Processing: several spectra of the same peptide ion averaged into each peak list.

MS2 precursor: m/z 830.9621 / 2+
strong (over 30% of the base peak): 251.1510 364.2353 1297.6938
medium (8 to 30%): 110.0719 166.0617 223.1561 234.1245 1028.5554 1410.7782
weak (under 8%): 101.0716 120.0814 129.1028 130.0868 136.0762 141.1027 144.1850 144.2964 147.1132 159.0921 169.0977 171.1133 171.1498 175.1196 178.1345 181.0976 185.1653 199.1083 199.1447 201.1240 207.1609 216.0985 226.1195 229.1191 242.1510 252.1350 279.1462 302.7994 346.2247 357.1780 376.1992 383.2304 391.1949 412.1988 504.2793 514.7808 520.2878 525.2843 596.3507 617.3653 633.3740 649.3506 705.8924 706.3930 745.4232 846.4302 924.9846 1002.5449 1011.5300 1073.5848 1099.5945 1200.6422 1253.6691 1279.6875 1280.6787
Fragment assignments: 175.12 [y1 +R], 391.19 [y3 +SE], 504.28 [y4 +L], 617.37 [y5 +L], 745.42 [y6 +Q], 1028.56 [y8 +PW], 514.78 [y8 2+], 1099.59 [y9 +A], 1200.64 [y10 +T], 1297.69 [y11 +P], 649.35 [y11 2+], 1410.78 [y12 +L], 705.89 [y12 2+], 251.15 [b2 +LH], 364.24 [b3 +L], 633.37 [b6 +PTA], 1011.53 [y8-NH3], 1279.69 [y11-H2O], 1280.68 [y11-NH3], 346.22 [b3-H2O], 223.16 [a2], 141.10 [AP-CO internal], 169.10 [AP internal], 171.11 [PT-CO internal], 181.10 [PT-H2O internal], 199.11 [PT internal], 201.12 [LS internal], 242.15 [QL internal], 383.23 [LPTA internal], 412.20 [PWQ internal], 525.28 [PWQL internal], 101.07 [immonium Q], 110.07 [immonium H], 159.09 [immonium W], 706.39 [y12 2+ isotope]
Matches:
#1 LHLPTAPWQLLSER (very high)
Matched intensity: 81%

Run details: This one is from Escherichia coli. The peptide ions were fragmented by HCD.